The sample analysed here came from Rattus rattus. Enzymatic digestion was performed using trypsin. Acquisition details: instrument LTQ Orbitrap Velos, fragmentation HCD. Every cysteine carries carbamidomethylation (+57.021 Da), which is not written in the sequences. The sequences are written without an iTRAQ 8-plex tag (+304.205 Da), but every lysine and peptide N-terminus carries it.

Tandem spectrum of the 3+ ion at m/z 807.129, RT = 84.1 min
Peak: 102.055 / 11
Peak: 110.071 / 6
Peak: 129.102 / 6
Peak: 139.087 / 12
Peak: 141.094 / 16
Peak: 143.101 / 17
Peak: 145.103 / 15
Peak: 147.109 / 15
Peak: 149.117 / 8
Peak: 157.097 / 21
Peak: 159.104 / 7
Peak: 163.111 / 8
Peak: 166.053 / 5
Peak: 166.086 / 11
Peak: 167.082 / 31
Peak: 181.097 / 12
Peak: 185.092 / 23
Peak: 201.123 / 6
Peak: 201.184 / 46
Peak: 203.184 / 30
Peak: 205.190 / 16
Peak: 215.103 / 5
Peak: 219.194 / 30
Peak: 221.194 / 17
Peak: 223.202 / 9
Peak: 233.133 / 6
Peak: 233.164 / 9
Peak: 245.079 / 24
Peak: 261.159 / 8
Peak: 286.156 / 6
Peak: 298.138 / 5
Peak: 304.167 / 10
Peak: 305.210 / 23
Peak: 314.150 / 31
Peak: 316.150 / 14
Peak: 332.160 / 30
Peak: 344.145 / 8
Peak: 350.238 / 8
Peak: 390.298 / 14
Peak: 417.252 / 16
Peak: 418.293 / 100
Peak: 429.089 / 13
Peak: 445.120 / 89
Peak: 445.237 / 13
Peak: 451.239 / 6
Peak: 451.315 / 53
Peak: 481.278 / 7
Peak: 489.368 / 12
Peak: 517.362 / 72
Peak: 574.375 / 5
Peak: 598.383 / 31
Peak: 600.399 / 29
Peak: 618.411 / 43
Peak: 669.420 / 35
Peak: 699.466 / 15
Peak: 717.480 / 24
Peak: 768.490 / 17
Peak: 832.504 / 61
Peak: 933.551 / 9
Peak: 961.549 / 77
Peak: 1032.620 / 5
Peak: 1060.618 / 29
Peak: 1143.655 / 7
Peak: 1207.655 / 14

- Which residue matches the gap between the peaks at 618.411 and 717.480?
  The match is valine (V): gap 99.069, residue mass 99.068.

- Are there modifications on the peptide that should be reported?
  Yes, modified as follows: oxidation on M8.

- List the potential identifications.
  LVTVDEVM(ox)PSFLVAFK
Match probability: 99%
Lower-ranked matches: none close

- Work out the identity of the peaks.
  - 102.055: Imm-E
- 157.097: internal PS-CO
- 167.082: internal PS-H2O
- 185.092: internal PS
- 201.123: internal VT
- 215.103: internal VD
- 233.164: internal FL-CO
- 245.079: internal DE
- 261.159: internal FL
- 298.138: internal TVD-H2O
- 305.210: intact tag
- 314.150: internal PSF-H2O
- 316.150: internal TVD
- 332.160: internal PSF
- 344.145: internal VDE
- 390.298: a(1)
- 418.293: b(1)
- 445.237: internal PSFL
- 451.315: y(1)
- 489.368: a(2)
- 517.362: b(2)
- 598.383: y(2)
- 600.399: b(3)-H2O
- 618.411: b(3)
- 669.420: y(3)
- 699.466: b(4)-H2O
- 717.480: b(4)
- 768.490: y(4)
- 832.504: b(5)
- 933.551: a(6)
- 961.549: b(6)
- 1032.620: a(7)
- 1060.618: b(7)
- 1143.655: b(8)-CH4SO
- 1207.655: b(8)